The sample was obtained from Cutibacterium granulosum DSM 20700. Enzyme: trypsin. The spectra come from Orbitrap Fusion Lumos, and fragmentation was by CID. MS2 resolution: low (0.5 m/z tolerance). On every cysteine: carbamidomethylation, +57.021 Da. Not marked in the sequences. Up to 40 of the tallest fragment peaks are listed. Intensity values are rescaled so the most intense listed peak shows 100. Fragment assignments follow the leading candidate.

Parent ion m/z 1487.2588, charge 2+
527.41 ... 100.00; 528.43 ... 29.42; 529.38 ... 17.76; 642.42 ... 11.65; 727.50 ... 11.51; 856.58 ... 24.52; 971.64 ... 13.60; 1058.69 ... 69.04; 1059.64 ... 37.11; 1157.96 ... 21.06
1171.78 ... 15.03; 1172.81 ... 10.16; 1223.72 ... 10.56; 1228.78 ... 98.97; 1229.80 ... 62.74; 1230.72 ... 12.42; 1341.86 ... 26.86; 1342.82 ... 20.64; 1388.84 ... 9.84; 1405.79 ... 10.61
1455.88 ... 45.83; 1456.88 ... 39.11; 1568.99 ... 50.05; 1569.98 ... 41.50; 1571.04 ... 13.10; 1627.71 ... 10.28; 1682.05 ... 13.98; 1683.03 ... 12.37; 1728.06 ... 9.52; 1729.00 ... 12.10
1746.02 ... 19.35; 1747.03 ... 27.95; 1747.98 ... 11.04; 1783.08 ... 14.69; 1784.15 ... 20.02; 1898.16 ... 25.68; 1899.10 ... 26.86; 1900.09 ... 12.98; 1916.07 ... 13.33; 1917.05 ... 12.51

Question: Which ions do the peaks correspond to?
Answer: 527.41 = y5+, 727.50 = y7+ +TV, 856.58 = y8+ +E, 971.64 = y9+ +D, 1058.69 = y10+ +S, 1171.78 = y11+ +I, 1228.78 = y12+ +G, 1341.86 = y13+ +L, 1455.88 = y14+ +N, 1568.99 = y15+ +L, 1682.05 = y16+ +I, 1783.08 = y17+ +T, 1898.16 = y18+ +D, 1157.96 = y22++, 529.38 = b6+, 1405.79 = b14+, 1746.02 = b17+ +LNL, 1916.07 = b19+ +GI, 642.42 = b7-H2O+, 1728.06 = b17-H2O+, 1729.00 = b17-NH3+, 528.43 = y5+ M+1, 1059.64 = y10+ M+1, 1172.81 = y11+ M+1, 1229.80 = y12+ M+1, 1342.82 = y13+ M+1, 1456.88 = y14+ M+1, 1569.98 = y15+ M+1, 1683.03 = y16+ M+1, 1784.15 = y17+ M+1, 1917.05 = b19+ M+1

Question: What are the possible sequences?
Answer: SGAIISMPGMMDTILNLGISDETVPAIAR
Conf.: 0.99
Next best: -